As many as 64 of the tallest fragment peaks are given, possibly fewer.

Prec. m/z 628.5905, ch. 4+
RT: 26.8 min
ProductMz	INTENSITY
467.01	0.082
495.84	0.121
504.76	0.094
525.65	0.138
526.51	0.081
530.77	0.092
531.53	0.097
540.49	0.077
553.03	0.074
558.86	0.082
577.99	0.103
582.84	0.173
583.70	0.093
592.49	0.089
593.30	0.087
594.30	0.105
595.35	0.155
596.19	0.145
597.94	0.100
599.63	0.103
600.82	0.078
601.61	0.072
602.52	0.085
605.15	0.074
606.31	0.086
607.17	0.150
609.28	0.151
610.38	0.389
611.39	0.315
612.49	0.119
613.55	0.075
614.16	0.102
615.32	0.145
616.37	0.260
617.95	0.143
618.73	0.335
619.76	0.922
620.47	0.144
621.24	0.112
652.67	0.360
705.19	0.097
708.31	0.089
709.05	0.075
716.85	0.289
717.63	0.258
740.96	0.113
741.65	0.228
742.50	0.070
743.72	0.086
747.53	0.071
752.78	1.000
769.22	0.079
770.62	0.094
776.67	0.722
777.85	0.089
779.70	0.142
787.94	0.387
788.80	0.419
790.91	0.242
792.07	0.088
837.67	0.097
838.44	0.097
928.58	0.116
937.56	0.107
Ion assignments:
716.85: y12(2+)
752.78: y13(2+) +A
787.94: y14(2+) +A
837.67: y15(2+) +V
747.53: y21(3+)
776.67: y22(3+) +S
937.56: b10
540.49: b12(2+) +AA
605.15: b13(2+) +E
790.91: b16(2+) +NEE
Peptide call: LASQAKPAAVAAENEEIGAHIKHR
Certainty: very high
Other candidates: none found
Elemental formula: C108H179N35O34; Precursor error: -1.0 ppm; Explained intensity: 27%; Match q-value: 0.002; From protein: Talin-1 (Tln1, P26039); Residues: 1896-1919; Neutral mass: 2510.333 Da; Order not fixed by the main ion series: L1-A2, Q4-A9, N14-E16, I17-R24

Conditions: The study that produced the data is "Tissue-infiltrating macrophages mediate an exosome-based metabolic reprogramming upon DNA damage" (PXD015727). Sample species: Mus musculus. Experimental condition: run type: fraction series; material: bone marrow-derived macrophage conditioned medium; medium: serum-free medium; time: 24 hours culture; extract: SDS-PAGE gel slices, in-gel trypsin digest. The proteins were cleaved with trypsin. Tandem mass spectra were obtained on LTQ Orbitrap. Expect fragment mass errors of up to 0.5 m/z.